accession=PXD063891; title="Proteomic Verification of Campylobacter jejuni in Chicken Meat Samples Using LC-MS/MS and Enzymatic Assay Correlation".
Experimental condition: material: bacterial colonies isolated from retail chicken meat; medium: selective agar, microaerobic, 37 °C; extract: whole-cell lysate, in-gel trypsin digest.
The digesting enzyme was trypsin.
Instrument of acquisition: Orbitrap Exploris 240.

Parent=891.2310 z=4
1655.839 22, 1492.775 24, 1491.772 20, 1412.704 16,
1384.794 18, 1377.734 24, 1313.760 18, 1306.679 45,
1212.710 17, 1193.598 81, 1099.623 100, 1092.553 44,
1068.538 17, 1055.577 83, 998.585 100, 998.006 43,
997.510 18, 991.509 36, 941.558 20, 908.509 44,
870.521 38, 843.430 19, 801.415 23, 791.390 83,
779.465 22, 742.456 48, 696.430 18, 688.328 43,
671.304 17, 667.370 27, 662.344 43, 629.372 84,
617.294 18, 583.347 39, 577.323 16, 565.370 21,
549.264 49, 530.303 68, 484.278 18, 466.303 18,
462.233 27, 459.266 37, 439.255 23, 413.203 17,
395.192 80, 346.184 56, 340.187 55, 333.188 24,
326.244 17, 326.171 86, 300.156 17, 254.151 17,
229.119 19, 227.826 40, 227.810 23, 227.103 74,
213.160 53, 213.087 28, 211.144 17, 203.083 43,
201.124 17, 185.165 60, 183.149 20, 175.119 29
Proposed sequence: LVLADALTDADAENPDLLIDVATLTGAQIVALGNR
Confidence in the match: 0.99
Lower-ranked matches: n/a
Intensity explained: 43%; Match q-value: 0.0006
Fragment annotation:
y1: 175.119
a2: 185.165
b2: 213.160
LAD internal: 300.156
PDL internal: 326.171
b3: 326.244
y3: 346.184
PDLL internal: 439.255
y4: 459.266
y5: 530.303
b6: 583.347
y6: 629.372
PDLLID internal: 667.370
b7: 696.430
y7: 742.456
b8-H2O: 779.465
y8: 870.521
y9: 941.558
y10: 998.585
y11: 1099.623
y12: 1212.710
y13: 1313.760
y14: 1384.794
b14: 1412.704